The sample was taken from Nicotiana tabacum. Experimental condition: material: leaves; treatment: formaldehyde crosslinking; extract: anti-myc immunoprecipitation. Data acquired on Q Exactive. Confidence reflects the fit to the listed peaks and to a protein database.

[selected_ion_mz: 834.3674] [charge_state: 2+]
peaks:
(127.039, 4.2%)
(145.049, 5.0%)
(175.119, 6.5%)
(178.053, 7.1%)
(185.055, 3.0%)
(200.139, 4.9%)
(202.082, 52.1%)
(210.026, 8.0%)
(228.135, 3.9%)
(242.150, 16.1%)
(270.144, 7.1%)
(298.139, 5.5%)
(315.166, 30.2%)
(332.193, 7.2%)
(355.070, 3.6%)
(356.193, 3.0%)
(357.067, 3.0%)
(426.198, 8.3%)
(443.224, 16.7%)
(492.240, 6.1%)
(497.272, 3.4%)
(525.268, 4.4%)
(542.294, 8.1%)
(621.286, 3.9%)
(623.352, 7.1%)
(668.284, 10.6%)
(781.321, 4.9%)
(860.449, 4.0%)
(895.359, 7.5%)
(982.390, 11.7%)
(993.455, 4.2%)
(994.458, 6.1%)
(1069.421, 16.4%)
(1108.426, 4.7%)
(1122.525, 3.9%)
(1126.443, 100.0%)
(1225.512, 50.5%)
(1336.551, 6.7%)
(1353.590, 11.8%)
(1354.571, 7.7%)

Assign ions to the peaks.
- 1126.44: y_10
- 202.08: b_2
- 1225.51: y_11
- 315.17: b_3
- 443.22: b_4
- 1069.42: y_9
- 242.15: internal LQ
- 982.39: y_8
- 668.28: y_12-H2O²⁺
- 426.20: b_4-NH3
- 542.29: b_5
- 895.36: y_7
- 1336.55: y_12-NH3
- 175.12: y_1
- 492.24: y_4
- 298.14: b_3-NH3
- 781.32: y_6
- 200.14: internal NL-CO
- 1108.43: y_10-H2O
- 525.27: b_5-NH3
- 228.14: internal NL
- 621.29: y_5
- 356.19: internal NLQ
- 185.06: b_2-NH3

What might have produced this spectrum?
SNLQVGSSNC[Carbamidomethyl]ESTER
Posterior probability: 99%

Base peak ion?
The ion y_10 accounts for m/z 1126.443: the last 10 residues (GSSNCESTER), charge 1+.

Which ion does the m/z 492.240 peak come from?
The identity of the m/z 492.240 peak is y_4: the last 4 residues (STER), charge 1+.